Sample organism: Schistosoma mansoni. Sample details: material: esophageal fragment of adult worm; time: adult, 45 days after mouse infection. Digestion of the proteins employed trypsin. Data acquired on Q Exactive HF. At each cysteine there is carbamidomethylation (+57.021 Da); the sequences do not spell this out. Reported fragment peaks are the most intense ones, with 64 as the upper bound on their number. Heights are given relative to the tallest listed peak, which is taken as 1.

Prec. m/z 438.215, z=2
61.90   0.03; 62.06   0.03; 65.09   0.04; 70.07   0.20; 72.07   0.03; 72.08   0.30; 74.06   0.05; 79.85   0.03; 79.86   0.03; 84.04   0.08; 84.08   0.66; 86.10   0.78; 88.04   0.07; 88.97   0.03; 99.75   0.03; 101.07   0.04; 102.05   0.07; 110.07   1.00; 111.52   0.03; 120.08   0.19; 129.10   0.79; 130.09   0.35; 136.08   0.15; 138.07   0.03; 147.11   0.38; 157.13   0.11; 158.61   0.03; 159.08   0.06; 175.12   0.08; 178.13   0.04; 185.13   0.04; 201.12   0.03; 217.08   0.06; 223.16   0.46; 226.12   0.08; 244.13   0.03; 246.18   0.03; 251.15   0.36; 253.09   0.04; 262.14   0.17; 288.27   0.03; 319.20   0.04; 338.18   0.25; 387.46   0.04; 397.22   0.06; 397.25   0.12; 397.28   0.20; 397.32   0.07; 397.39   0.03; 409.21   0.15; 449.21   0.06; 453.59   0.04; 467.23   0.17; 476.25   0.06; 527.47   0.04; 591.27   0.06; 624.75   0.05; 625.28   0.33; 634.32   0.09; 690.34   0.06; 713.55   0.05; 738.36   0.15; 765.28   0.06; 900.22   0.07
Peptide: HLSEFDK, 99%
Theoretical neutral mass: 874.4185 Da
Cleavages seen: 6 of 6
Taxon: Schistosoma mansoni
Order not fixed by the main ion series: none
Labelled peaks:
84.04	imm E-H2O
84.08	imm K-NH3
86.10	imm L/I
88.04	imm D
102.05	imm E
110.07	imm H
120.08	imm F
129.10	y1-H2O
130.09	y1-NH3
147.11	y1
201.12	int(LS)
217.08	int(SE)
223.16	a2
244.13	y2-H2O
251.15	b2
262.14	y2
338.18	b3
409.21	y3
449.21	b4-H2O
467.23	b4
625.28	y5
738.36	y6